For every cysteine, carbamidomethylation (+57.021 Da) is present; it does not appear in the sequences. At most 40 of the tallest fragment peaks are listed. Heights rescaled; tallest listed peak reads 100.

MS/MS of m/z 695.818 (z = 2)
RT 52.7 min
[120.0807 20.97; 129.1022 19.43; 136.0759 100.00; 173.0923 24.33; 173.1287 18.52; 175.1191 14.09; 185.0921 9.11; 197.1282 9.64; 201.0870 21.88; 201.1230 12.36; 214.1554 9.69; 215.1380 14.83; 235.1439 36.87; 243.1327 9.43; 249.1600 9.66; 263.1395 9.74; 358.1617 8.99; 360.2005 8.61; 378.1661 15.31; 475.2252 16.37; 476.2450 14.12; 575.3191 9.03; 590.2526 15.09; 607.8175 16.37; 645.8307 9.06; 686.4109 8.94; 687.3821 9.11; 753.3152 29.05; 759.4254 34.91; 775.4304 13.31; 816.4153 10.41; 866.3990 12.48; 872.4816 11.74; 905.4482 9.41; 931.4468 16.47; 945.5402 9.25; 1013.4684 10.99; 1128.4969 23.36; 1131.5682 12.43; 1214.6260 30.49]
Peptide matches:
1) YVDFLYN(+0.98)DNAR: secure, 99%
Modifications: deamidation on N7 | Molecular formula: C63H87N15O21 | Bond coverage: 8 of 10
Fragment matches: 120.08 immonium F; 136.08 immonium Y; 175.12 y1; 235.14 a2; 263.14 b2; 360.20 y3; 378.17 b3; 475.23 y4; 590.25 y5; 753.32 y6; 866.40 y7; 1013.47 y8; 1128.50 y9

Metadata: Sample conditions: organism: Metallosphaera javensis; material: whole cells; treatment: none (host monoculture). The peptides result from digestion with trypsin. Setup: Orbitrap Exploris 480, HCD.